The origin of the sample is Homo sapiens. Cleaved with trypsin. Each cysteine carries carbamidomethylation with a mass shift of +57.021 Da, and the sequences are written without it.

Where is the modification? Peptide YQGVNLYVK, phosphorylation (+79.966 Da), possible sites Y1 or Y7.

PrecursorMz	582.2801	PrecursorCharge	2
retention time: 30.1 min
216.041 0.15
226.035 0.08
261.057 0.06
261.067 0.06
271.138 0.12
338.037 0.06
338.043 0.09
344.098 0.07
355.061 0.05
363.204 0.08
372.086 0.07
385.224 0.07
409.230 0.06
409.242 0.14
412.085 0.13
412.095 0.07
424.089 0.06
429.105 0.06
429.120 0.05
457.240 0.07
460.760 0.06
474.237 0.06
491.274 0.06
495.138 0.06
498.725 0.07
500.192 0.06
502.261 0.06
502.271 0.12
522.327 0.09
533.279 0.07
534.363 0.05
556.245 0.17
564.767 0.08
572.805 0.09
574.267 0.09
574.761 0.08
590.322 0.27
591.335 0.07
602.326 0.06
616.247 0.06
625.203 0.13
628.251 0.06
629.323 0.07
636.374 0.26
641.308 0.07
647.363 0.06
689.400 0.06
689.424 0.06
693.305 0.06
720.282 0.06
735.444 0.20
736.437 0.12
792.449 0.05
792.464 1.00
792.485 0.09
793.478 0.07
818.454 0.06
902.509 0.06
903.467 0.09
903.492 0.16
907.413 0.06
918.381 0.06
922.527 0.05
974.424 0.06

What is seen for y5 at 636.374, y6 at 735.444 and y7 at 792.464 fits Y1 and does not fit Y7. The modification resides on Y1; written in full, Y[Phospho]QGVNLYVK.

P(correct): 0.99
What each peak is: 216.04: a1; 344.10: a2; 409.24: y3; 412.10: b3-NH3; 429.12: b3; 460.76: y8++; 522.33: y4; 625.20: b5-NH3; 636.37: y5; 735.44: y6; 792.46: y7; 903.49: y8-NH3; 918.38: b7